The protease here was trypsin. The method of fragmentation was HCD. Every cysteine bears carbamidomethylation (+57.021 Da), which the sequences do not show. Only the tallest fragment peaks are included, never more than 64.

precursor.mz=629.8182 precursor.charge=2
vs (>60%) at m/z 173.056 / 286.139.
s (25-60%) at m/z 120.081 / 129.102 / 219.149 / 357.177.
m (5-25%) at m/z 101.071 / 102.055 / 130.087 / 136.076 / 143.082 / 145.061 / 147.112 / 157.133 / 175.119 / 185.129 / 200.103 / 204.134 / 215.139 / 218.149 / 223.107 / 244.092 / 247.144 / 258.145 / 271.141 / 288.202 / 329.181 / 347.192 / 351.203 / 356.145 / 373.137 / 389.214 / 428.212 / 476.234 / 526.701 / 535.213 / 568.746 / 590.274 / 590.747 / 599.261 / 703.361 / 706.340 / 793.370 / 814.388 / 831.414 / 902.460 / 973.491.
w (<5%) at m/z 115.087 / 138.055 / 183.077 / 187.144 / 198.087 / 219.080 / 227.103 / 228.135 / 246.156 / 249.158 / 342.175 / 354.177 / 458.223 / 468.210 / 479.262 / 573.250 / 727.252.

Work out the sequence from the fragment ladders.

Precursor record: m/z 629.8182 | charge 2+ | neutral mass 1257.622 Da.

With water plus a proton (19.018) as the starting point, the y ladder from the C-terminus reads:
y1 147.112: +128.094 = K
y2 218.149: +71.037 = A
y3 347.192: +129.043 = E
y4 476.234: +129.042 = E
y5 590.274: +114.040 = N
y6 703.361: +113.087 = L/I
y7 831.414: +128.053 = Q
y8 902.460: +71.046 = A
y9 973.491: +71.031 = A
Remainder from the last y ion to MH+: 285.14 = a gap (could be E + R, or V + W, in either order)

b-ion ladder, read starting at the N-terminus, from a single proton (1.007):
b 173.056: +172.049 = a gap (could be D + G, in either order)
b 286.139: +113.083 = L/I
b 357.177: +71.038 = A
b 428.212: +71.035 = A

Sequence with mass gaps: [gap 172.049]LAAQLNEEAK. Each L may be isoleucine.

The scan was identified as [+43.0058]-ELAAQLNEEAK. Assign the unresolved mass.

- [+43.0058]-E: calculated 172.048, observed 172.049
The whole peptide comes to 1257.620 Da, against 1257.622 measured.

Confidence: very high, 99%
Peak labels: 147.112 -> y1 | 218.149 -> y2 | 347.192 -> y3 | 476.234 -> y4 | 590.274 -> y5 | 703.361 -> y6 | 831.414 -> y7 | 902.460 -> y8 | 973.491 -> y9 | 173.056 -> b1 | 286.139 -> b2 | 357.177 -> b3 | 428.212 -> b4 | 129.102 -> y1-H2O | 130.087 -> y1-NH3 | 458.223 -> y4-H2O | 573.250 -> y5-NH3 | 814.388 -> y7-NH3 | 145.061 -> a1 | 258.145 -> a2 | 329.181 -> a3 | 115.087 -> internal AA-CO | 143.082 -> internal AA | 157.133 -> internal LA-CO | 185.129 -> internal LA | 200.103 -> internal AQ | 228.135 -> internal LN | 244.092 -> internal NE | 271.141 -> internal AAQ | 373.137 -> internal NEE | 101.071 -> Imm-Q | 102.055 -> Imm-E